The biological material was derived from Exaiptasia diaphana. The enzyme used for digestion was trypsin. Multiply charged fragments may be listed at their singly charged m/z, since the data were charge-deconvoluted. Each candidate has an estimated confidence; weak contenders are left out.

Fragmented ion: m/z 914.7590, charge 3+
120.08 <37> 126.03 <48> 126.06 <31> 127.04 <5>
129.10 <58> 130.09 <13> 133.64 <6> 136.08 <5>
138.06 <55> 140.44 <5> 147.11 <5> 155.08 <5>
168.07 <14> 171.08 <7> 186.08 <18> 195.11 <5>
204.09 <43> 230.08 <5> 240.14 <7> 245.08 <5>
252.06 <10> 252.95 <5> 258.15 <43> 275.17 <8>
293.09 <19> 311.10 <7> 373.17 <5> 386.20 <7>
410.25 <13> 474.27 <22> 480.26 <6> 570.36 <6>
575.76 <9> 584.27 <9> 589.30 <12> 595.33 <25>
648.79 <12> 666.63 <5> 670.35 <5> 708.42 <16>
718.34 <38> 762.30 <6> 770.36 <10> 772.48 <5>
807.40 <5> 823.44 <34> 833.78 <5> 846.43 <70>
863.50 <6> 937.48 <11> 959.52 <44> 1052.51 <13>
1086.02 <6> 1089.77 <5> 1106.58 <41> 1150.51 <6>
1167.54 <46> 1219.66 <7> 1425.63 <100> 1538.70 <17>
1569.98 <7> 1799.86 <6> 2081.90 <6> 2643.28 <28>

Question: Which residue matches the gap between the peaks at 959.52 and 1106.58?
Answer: Observed 147.06, residue mass 147.07, matched to phenylalanine (F).

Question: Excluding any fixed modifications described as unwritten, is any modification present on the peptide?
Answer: Yep: phosphorylation on S4.

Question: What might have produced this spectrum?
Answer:
- RAIS[Phospho]GQLDNDDEELFLKEDAQQK: confident

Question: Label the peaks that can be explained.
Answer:
1425.63: b13-H3PO4
846.43: y7
129.10: y1-H2O
1167.54: b11-H3PO4
959.52: y8
258.15: y2-NH3
1106.58: y9
718.34: y6
120.08: immonium F
823.44: b8-H3PO4
595.33: b6-H3PO4
474.27: y4
1538.70: b14-H3PO4
708.42: b7-H3PO4
130.09: y1-NH3
1052.51: b10-H3PO4
410.25: b4-H3PO4
589.30: y5
648.79: b12-H3PO4^2+
937.48: b9-H3PO4
575.76: b10^2+
584.27: b11-H3PO4^2+
275.17: y2
386.20: y3-NH3
1219.66: y10
762.30: b13^2+
1150.51: b10
1086.02: b19-H3PO4^2+
480.26: y8^2+
147.11: y1
373.17: int KED
230.08: int DN
245.08: int DE

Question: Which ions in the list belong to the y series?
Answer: y1, y2, y4, y5, y6, y7, y8, y9 and y10.

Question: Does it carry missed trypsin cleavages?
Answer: Missed cleavage count: 2; located after R1 and K17.

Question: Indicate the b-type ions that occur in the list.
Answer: b10 and b13.